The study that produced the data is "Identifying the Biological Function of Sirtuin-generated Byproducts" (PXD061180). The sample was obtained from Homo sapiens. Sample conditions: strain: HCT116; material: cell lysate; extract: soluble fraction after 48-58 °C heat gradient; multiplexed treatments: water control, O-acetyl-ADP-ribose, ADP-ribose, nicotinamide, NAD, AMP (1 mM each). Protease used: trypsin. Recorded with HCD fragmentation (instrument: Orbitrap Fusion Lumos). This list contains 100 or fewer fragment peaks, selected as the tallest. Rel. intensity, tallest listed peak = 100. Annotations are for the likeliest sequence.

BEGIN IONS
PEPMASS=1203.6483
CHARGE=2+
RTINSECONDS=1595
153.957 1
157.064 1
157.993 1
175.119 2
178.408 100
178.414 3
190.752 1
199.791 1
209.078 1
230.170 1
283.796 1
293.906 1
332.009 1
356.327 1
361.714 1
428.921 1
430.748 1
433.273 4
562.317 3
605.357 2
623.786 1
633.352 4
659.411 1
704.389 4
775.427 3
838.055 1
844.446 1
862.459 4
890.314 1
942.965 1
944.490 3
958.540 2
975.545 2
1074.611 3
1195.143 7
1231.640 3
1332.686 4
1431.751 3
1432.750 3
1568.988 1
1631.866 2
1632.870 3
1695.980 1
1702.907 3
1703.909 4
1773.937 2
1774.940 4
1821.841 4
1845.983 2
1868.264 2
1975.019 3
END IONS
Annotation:
- y1, 175.12
- y9, 944.49
- y12, 1231.64
- y13, 1332.69
- y14, 1431.75
- y16, 1631.87
- y17, 1702.91
- y18, 1773.94
- b1, 433.27
- b2, 562.32
- b3, 633.35
- b4, 704.39
- b5, 775.43
- b6, 862.46
- b7, 975.55
- b8, 1074.61
- b6-H2O, 844.45
- a3, 605.36
- precursor-NH3++, 1195.14
- y14 isotope, 1432.75
- y16 isotope, 1632.87
- y17 isotope, 1703.91
What it could be: {"[TMTpro]-QEAAASLVTSTVGQQNGSVVR": 0.99}
Elemental formula: C94[13C]7H173N29[15N]2O36 | Mass error: -0.6 ppm | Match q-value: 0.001 | Protein match: Host cell factor 1 (HCFC1, P51610) | Protein positions: 1053-1073 | Organism: Homo sapiens | Observed mass: 2405.282 Da | Stretches of unproven order: S10-V12, G13-V20